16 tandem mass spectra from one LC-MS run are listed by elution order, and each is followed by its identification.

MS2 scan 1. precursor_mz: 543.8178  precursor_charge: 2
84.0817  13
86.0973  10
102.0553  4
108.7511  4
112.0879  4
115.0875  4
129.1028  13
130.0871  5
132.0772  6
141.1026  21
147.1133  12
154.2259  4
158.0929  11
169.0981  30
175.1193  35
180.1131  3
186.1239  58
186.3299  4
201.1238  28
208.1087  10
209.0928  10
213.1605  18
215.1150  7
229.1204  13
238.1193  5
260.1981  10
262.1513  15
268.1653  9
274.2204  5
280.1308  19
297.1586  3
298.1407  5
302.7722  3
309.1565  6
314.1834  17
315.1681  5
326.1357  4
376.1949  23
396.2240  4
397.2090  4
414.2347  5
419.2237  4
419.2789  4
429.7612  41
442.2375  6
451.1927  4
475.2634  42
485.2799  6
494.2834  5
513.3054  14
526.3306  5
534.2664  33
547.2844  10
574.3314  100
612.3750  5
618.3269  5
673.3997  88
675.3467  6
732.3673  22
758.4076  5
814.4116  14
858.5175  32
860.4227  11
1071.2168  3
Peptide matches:
* KLLQEVSNR: 95%
Labelled peaks: y1 (175.1193); y3 (376.1949); y4 (475.2634); y6 (732.3673); b5 (612.3750); y1-NH3 (158.0929); Imm-K-NH3 (84.0817); Imm-L/I (86.0973); Imm-E (102.0553); Imm-R-NH3 (112.0879)

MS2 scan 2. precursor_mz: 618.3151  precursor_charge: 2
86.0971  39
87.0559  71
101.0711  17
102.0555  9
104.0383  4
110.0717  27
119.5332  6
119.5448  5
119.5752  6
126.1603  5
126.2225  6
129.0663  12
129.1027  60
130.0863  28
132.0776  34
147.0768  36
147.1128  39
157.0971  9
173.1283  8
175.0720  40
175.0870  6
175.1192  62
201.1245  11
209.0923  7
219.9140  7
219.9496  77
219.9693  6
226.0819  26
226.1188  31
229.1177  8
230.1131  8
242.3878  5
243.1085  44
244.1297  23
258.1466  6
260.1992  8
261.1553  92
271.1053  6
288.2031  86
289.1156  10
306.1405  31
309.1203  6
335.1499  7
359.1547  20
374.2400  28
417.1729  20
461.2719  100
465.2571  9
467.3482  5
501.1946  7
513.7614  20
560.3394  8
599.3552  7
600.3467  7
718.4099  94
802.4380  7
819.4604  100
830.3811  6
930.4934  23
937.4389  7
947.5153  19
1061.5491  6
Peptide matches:
* SSNQTTGVSINK: 99%
Labelled peaks: y1 (147.1128); y2 (261.1553); y3 (374.2400); y4 (461.2719); y5 (560.3394); y7 (718.4099); y8 (819.4604); y9 (947.5153); y10 (1061.5491); b2 (175.0720); b3 (289.1156); b4 (417.1729); y1-H2O (129.1027); y1-NH3 (130.0863); y2-NH3 (244.1297); y6-H2O (599.3552); y8-NH3 (802.4380); y9-NH3 (930.4934); y9-H2O^2 (465.2571); b3-H2O (271.1053); b5-NH3 (501.1946); a2 (147.0768); GV internal (157.0971); SI-CO internal (173.1283); SI internal (201.1245); QT internal (230.1131); NQ internal (243.1085); TGV internal (258.1466); Imm-L/I (86.0971); Imm-N (87.0559); Imm-Q (101.0711)

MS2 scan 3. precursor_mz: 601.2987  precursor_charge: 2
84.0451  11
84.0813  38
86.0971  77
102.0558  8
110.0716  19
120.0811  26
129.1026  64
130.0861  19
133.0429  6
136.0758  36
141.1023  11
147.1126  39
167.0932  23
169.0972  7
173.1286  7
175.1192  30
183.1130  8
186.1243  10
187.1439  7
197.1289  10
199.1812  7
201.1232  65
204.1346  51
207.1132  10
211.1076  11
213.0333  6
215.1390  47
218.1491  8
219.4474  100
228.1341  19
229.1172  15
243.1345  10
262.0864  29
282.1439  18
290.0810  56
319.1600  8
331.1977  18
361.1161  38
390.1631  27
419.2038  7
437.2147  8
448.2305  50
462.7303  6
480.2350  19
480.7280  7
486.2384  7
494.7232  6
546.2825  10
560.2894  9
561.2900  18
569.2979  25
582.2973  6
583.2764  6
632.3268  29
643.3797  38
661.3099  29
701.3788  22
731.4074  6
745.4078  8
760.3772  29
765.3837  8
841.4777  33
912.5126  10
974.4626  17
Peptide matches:
* C[+57.0215]EAPTPATGIGK: 90%
Labelled peaks: y1 (147.1126); y2 (204.1346); y7 (643.3797); y9 (841.4777); y10 (912.5126); b2 (290.0810); b3 (361.1161); y1-H2O (129.1026); y1-NH3 (130.0861); y2-H2O (186.1243); a1 (133.0429); a2 (262.0864); GIG internal (228.1341); Imm-E-H2O (84.0451); Imm-K-NH3 (84.0813); Imm-L/I (86.0971); Imm-E (102.0558)

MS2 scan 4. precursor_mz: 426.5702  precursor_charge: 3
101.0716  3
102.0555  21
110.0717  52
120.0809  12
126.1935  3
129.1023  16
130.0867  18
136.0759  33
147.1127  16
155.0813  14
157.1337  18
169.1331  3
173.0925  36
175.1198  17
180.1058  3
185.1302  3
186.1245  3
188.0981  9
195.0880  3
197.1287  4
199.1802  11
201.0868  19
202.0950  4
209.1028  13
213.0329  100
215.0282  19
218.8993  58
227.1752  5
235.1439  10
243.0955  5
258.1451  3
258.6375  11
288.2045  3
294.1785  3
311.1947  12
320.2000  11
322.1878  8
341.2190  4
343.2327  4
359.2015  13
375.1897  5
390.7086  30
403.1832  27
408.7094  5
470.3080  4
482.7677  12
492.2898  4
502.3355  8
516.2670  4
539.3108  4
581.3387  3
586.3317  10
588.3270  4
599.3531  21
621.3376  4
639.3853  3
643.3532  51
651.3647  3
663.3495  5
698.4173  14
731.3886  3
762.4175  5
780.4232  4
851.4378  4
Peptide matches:
* AEILAHGGAVPSR: 99%
Labelled peaks: y1 (175.1198); y3 (359.2015); y3^2 (180.1058); y6 (586.3317); y7 (643.3532); y8 (780.4232); y8^2 (390.7086); y9 (851.4378); y10^2 (482.7677); y11^2 (539.3108); b2 (201.0868); b8-H2O (731.3886); a2 (173.0925); LAH internal (322.1878); Imm-E (102.0555); Imm-H (110.0717)
Likely co-fragmented peptide: HAGHLVEIM[+15.9949]VR, 3+, precursor 426.56. Ions: b2 (209.1028); b4 (403.1832); b5 (516.2670); y5 (663.3495); y6 (762.4175)

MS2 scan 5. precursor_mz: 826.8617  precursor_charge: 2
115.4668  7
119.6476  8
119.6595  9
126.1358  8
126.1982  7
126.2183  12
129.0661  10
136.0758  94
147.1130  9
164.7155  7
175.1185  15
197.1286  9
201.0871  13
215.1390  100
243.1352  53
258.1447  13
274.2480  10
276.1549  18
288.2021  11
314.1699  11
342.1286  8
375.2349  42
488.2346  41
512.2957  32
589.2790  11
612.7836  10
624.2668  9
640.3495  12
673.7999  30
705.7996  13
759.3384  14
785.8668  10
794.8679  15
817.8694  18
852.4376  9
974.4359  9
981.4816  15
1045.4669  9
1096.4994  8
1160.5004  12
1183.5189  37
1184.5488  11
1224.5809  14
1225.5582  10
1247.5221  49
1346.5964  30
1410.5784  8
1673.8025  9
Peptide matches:
* ELYSDEEM[+15.9949]QHSLR: 99%
Labelled peaks: y1 (175.1185); y2 (288.2021); y3 (375.2349); y4 (512.2957); y5 (640.3495); y8 (1045.4669); y9 (1160.5004); y10 (1247.5221); y10^2 (624.2668); y11 (1410.5784); y11^2 (705.7996); b2 (243.1352); y9-CH4SO (1096.4994); y11-CH4SO (1346.5964); y11-CH4SO^2 (673.7999); a2 (215.1390); precursor-CH4SO^2 (794.8679); precursor-H2O^2 (817.8694); Imm-Y (136.0758)

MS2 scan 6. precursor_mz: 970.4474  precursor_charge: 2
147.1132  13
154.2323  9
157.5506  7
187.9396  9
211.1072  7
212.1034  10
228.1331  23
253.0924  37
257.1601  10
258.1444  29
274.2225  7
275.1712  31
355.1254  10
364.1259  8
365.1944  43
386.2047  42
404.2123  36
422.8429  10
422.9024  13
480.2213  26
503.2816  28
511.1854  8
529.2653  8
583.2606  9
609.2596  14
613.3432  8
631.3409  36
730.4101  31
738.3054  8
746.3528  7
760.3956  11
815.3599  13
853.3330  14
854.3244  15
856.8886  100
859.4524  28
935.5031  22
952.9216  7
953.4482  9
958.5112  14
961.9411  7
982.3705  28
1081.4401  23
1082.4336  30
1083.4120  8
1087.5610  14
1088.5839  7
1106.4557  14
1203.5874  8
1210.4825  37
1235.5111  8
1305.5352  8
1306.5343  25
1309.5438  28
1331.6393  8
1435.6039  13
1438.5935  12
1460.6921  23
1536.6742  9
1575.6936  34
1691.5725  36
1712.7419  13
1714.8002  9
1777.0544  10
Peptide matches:
* VQHDEEDEVEVQVEQK: 99%
Labelled peaks: y1 (147.1132); y2 (275.1712); y3 (404.2123); y4 (503.2816); y5 (631.3409); y6 (730.4101); y7 (859.4524); y8 (958.5112); y9 (1087.5610); y11 (1331.6393); y12 (1460.6921); y13 (1575.6936); y14 (1712.7419); y14^2 (856.8886); b2 (228.1331); b3 (365.1944); b4 (480.2213); b5 (609.2596); b6 (738.3054); b7 (853.3330); b8 (982.3705); b9 (1081.4401); b10 (1210.4825); b11 (1309.5438); b13 (1536.6742); y2-H2O (257.1601); y2-NH3 (258.1444); y3-H2O (386.2047); b2-NH3 (211.1072); precursor-NH3^2 (961.9411); HD internal (253.0924)

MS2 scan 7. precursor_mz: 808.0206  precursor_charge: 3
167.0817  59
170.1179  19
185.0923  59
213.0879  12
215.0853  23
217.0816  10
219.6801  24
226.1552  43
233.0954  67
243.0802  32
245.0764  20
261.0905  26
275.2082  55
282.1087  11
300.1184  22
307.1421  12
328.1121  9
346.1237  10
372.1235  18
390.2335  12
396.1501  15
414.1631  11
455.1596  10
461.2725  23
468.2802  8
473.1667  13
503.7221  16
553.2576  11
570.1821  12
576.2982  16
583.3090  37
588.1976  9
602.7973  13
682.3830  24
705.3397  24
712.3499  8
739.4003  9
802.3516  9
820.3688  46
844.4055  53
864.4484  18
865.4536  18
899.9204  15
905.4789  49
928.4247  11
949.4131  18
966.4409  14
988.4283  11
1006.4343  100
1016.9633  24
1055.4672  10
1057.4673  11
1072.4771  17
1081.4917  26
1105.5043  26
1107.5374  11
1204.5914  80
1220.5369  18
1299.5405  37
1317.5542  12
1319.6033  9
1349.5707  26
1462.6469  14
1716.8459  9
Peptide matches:
* EMETDEPKIEDVGEDEDADKK: 99%
Labelled peaks: y2 (275.2082); y3 (390.2335); y4 (461.2725); y5 (576.2982); y6 (705.3397); y7 (820.3688); y8 (949.4131); y9 (1006.4343); y9^2 (503.7221); y10 (1105.5043); y10^2 (553.2576); y11 (1220.5369); y12 (1349.5707); y13 (1462.6469); y15^2 (844.4055); y17^2 (966.4409); y18^2 (1016.9633); y19^2 (1081.4917); b2 (261.0905); b11 (1317.5542); y9-H2O (988.4283); y16-H2O^2 (899.9204); y19-H2O^2 (1072.4771); b2-H2O (243.0802); b3-H2O (372.1235); b4-H2O (473.1667); b5-H2O (588.1976); b9-H2O (1055.4672); b11-H2O (1299.5405); a2 (233.0954); precursor-NH3^3 (802.3516); TD internal (217.0816); PK internal (226.1552); DE internal (245.0764); ETD-H2O internal (328.1121); ETD internal (346.1237); EPKI internal (468.2802); PKIED internal (583.3090); PKIEDV internal (682.3830)

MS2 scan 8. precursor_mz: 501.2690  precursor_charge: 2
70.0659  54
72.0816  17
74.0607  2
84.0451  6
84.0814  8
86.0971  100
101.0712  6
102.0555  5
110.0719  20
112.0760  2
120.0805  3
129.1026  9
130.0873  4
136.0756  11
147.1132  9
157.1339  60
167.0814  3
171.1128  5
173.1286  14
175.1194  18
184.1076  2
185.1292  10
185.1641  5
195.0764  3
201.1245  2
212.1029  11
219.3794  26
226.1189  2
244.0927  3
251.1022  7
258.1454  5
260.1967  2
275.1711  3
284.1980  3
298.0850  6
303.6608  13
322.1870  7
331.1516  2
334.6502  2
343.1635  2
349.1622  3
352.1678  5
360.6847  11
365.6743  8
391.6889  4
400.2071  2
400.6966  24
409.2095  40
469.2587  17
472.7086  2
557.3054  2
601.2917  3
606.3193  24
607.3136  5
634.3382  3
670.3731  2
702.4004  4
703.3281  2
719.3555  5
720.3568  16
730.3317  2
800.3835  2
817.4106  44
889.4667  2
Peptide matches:
* AIPNHFFR: 99%
Labelled peaks: y1 (175.1194); y2 (322.1870); y3 (469.2587); y4 (606.3193); y4^2 (303.6608); y5 (720.3568); y5^2 (360.6847); y6 (817.4106); y6^2 (409.2095); b2 (185.1292); y5-NH3 (703.3281); y5-NH3^2 (352.1678); y6-NH3 (800.3835); y6-NH3^2 (400.6966); a2 (157.1339); PN-CO internal (184.1076); PN internal (212.1029); PNH internal (349.1622); Imm-P (70.0659); Imm-L/I (86.0971); Imm-H (110.0719); Imm-F (120.0805)

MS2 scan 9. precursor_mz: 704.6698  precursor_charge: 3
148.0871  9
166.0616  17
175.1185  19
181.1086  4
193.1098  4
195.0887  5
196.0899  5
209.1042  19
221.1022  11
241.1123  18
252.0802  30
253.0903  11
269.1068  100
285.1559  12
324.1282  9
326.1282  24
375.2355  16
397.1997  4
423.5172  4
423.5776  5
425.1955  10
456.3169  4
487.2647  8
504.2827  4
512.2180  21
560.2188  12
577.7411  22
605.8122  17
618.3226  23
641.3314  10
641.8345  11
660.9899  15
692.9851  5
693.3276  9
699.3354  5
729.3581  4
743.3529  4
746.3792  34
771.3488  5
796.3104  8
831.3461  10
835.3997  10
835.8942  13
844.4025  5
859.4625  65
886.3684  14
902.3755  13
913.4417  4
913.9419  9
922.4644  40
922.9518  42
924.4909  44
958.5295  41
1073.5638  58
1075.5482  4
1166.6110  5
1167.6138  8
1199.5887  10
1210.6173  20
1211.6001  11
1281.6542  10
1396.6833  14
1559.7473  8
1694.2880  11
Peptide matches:
* MHGVQYDAHDVLQNESLR: 99%
Labelled peaks: y1 (175.1185); y3 (375.2355); y4 (504.2827); y5 (618.3226); y6 (746.3792); y7 (859.4625); y8 (958.5295); y9 (1073.5638); y10 (1210.6173); y10^2 (605.8122); y11 (1281.6542); y11^2 (641.3314); y12 (1396.6833); y13 (1559.7473); y14^2 (844.4025); y17^3 (660.9899); b2 (269.1068); b3 (326.1282); b4 (425.1955); b7 (831.3461); b8 (902.3755); b10^2 (577.7411); y6-NH3 (729.3581); y14-H2O^2 (835.3997); y14-NH3^2 (835.8942); y16-H2O^2 (913.4417); y16-NH3^2 (913.9419); a2 (241.1123); a4 (397.1997); AH-CO internal (181.1086); HG internal (195.0887); AH internal (209.1042); GVQ internal (285.1559); DAH internal (324.1282); y11^2 13C (641.8345)

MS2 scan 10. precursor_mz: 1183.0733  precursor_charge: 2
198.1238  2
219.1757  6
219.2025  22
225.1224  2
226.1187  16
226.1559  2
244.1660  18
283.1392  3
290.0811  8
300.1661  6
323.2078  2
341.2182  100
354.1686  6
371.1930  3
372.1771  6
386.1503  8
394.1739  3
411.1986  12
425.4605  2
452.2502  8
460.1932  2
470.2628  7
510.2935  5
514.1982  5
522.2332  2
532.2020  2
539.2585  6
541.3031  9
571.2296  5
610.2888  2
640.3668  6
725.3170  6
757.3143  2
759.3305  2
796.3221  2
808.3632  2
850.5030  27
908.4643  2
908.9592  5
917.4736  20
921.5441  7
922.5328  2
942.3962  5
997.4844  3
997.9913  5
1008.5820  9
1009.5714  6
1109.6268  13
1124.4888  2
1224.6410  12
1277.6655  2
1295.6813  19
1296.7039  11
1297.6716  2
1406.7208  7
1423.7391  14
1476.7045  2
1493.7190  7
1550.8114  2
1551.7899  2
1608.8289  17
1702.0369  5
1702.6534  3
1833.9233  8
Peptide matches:
* ELEC[+57.0215]PQGQQADTSAPLVAEPPK: 99%
Labelled peaks: y2 (244.1660); y3 (341.2182); y4 (470.2628); y5 (541.3031); y6 (640.3668); y8 (850.5030); y9 (921.5441); y10 (1008.5820); y11 (1109.6268); y12 (1224.6410); y13 (1295.6813); y14 (1423.7391); y15 (1551.7899); y16 (1608.8289); y18 (1833.9233); y18^2 (917.4736); y19^2 (997.4844); b3 (372.1771); b4 (532.2020); b6 (757.3143); b8 (942.3962); y2-H2O (226.1559); y3-H2O (323.2078); y4-H2O (452.2502); y13-H2O (1277.6655); y14-NH3 (1406.7208); y18-H2O^2 (908.4643); y18-NH3^2 (908.9592); b2-H2O (225.1224); b3-H2O (354.1686); b4-H2O (514.1982); b7-H2O (796.3221); b10-NH3 (1124.4888); PQ-CO internal (198.1238); PQ internal (226.1187); PQG internal (283.1392); EC[+57.0215] internal (290.0811); C[+57.0215]PQ internal (386.1503); PQGQ internal (411.1986); PLVAE internal (510.2935); PQGQQ internal (539.2585); y19^2 13C (997.9913)

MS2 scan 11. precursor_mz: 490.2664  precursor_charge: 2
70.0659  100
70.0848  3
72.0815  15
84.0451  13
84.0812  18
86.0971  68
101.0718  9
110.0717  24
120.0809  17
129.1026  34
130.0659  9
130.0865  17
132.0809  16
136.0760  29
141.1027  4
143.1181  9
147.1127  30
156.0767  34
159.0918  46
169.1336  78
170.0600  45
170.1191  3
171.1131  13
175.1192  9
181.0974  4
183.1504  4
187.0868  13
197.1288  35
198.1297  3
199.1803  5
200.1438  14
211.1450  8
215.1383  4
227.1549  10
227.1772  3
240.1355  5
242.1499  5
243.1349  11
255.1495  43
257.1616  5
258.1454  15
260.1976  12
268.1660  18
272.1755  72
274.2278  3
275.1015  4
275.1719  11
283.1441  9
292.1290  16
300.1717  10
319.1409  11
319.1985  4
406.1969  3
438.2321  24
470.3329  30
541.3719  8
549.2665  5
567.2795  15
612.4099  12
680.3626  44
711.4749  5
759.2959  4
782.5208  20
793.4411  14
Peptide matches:
* WIIEYQK: 99%
Labelled peaks: y1 (147.1127); y2 (275.1719); y3 (438.2321); y4 (567.2795); y5 (680.3626); y6 (793.4411); b2 (300.1717); y1-H2O (129.1026); y1-NH3 (130.0865); y2-H2O (257.1616); y2-NH3 (258.1454); y4-H2O (549.2665); a2 (272.1755); IEY internal (406.1969); Imm-E-H2O (84.0451); Imm-K-NH3 (84.0812); Imm-L/I (86.0971); Imm-Q (101.0718); Imm-Y (136.0760); Imm-W (159.0918)

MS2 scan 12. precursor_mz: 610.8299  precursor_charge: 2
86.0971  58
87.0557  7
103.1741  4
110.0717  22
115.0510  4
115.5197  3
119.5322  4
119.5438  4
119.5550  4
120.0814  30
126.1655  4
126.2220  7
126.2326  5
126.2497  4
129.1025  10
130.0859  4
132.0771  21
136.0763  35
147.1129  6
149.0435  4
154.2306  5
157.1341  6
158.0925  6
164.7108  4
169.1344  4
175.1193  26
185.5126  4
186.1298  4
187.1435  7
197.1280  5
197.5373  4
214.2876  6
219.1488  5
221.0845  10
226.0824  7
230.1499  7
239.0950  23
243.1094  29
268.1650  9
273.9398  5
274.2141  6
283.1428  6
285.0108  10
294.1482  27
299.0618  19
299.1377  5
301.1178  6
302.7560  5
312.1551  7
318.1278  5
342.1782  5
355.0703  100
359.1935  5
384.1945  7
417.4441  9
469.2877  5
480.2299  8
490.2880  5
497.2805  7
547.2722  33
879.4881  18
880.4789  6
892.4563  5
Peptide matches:
* NQVFEIIETK: 90%
Labelled peaks: y1 (147.1129); y4 (490.2880); y7 (879.4881); b2 (243.1094); b3 (342.1782); y1-H2O (129.1025); y1-NH3 (130.0859); y2-H2O (230.1499); y3-H2O (359.1935); b2-NH3 (226.0824); a1 (87.0557); Imm-L/I (86.0971); Imm-F (120.0814)

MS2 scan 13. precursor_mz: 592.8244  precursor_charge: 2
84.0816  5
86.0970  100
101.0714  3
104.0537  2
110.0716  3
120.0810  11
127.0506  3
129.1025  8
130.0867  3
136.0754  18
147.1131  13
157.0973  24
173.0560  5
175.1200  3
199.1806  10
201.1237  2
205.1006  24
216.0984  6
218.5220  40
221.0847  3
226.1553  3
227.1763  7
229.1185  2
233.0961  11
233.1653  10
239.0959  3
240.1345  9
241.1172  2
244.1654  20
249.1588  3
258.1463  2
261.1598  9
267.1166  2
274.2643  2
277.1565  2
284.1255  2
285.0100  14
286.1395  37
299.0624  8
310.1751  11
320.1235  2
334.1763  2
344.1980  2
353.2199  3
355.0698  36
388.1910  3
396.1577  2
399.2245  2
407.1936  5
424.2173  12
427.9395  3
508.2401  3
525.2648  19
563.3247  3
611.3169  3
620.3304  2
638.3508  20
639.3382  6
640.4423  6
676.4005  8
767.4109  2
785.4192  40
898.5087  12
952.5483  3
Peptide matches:
* GDLLFLTNYK selected as M+1: 90%
* TMYLLGYVPK: 5%
The evidence is split between these peptides.
Labelled peaks under the best match: y1 (147.1131); y2 (310.1751); y3 (424.2173); y4 (525.2648); y5 (638.3508); y6 (785.4192); y7 (898.5087); b2 (173.0560); b3 (286.1395); b4 (399.2245); y1-H2O (129.1025); y1-NH3 (130.0867); y3-NH3 (407.1936); y4-NH3 (508.2401); y6-H2O (767.4109); a3 (258.1463); LL-CO internal (199.1806); DL-CO internal (201.1237); TN internal (216.0984); LL internal (227.1763); DL internal (229.1185); LF-CO internal (233.1653); LF internal (261.1598); Imm-K-NH3 (84.0816); Imm-L/I (86.0970); Imm-F (120.0810); Imm-Y (136.0754)

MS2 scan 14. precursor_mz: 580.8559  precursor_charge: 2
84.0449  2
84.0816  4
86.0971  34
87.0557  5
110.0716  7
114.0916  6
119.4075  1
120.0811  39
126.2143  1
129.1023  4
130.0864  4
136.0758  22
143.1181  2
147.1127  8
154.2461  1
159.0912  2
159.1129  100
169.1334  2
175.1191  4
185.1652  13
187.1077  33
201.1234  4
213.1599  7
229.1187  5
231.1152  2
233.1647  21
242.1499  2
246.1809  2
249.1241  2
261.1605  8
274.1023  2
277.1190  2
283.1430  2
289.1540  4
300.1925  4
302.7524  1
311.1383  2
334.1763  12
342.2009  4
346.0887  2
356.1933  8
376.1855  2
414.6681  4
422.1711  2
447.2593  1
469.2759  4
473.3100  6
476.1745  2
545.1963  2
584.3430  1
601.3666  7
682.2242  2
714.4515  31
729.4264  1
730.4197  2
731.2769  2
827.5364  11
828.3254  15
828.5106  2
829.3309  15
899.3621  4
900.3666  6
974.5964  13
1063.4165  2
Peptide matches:
* SVFILQNIVK: 99%
Labelled peaks: y1 (147.1127); y2 (246.1809); y4 (473.3100); y5 (601.3666); y6 (714.4515); y7 (827.5364); y8 (974.5964); b2 (187.1077); b3 (334.1763); b4 (447.2593); y1-H2O (129.1023); y1-NH3 (130.0864); y5-NH3 (584.3430); a2 (159.1129); IV-CO internal (185.1652); IV internal (213.1599); FI-CO internal (233.1647); LQ internal (242.1499); FI internal (261.1605); LQN internal (356.1933); ILQN internal (469.2759); Imm-Q-NH3 (84.0449); Imm-K-NH3 (84.0816); Imm-L/I (86.0971); Imm-N (87.0557); Imm-F (120.0811)

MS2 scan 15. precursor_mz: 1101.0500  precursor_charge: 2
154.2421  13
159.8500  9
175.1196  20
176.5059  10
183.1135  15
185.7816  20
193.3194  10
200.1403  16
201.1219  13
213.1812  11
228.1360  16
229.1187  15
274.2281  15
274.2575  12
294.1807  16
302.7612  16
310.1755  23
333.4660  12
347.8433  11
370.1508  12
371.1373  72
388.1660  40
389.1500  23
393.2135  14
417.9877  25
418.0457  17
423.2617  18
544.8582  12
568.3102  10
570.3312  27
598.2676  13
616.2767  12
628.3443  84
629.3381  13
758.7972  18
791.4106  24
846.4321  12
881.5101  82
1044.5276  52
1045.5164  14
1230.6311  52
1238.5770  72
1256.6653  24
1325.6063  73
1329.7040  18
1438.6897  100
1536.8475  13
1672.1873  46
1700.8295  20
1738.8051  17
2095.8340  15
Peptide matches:
* QVC[+57.0215]IDQQVEGYPTLFLYK: 99%
Labelled peaks: y2 (310.1755); y3 (423.2617); y4 (570.3312); y7 (881.5101); y10 (1230.6311); y11 (1329.7040); y14 (1700.8295); b2 (228.1360); b3 (388.1660); b5 (616.2767); b3-H2O (370.1508); b3-NH3 (371.1373); b5-H2O (598.2676); a2 (200.1403); C[+57.0215]ID internal (389.1500)

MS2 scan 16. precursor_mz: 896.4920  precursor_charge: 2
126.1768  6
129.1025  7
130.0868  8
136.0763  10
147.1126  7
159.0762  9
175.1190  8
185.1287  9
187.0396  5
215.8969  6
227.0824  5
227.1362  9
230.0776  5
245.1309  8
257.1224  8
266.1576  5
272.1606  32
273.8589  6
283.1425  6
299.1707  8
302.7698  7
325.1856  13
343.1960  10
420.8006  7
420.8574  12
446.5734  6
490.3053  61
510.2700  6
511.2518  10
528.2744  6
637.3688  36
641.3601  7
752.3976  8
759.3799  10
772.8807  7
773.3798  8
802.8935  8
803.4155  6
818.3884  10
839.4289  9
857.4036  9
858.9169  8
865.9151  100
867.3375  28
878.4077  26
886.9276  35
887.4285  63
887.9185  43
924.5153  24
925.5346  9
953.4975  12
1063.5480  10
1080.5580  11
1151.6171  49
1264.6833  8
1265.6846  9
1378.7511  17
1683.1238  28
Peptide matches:
* SALAANLAQLSDFPFVK: 90%
Labelled peaks: y1 (147.1126); y4 (490.3053); y5 (637.3688); y6 (752.3976); y7 (839.4289); y9 (1080.5580); y10 (1151.6171); y11 (1264.6833); y12 (1378.7511); b2 (159.0762); b3 (272.1606); b4 (343.1960); b6 (528.2744); b7 (641.3601); y1-H2O (129.1025); y1-NH3 (130.0868); y9-NH3 (1063.5480); b4-H2O (325.1856); b6-H2O (510.2700); b6-NH3 (511.2518); AAN internal (257.1224); ANL internal (299.1707); y11 13C (1265.6846)

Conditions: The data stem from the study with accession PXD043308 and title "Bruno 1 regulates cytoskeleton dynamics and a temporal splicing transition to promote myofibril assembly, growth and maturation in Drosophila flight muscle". The sample was taken from Drosophila melanogaster. Sample conditions: material: flight muscle. Peptides were produced with trypsin as the protease. Acquisition: HCD on Q Exactive HF.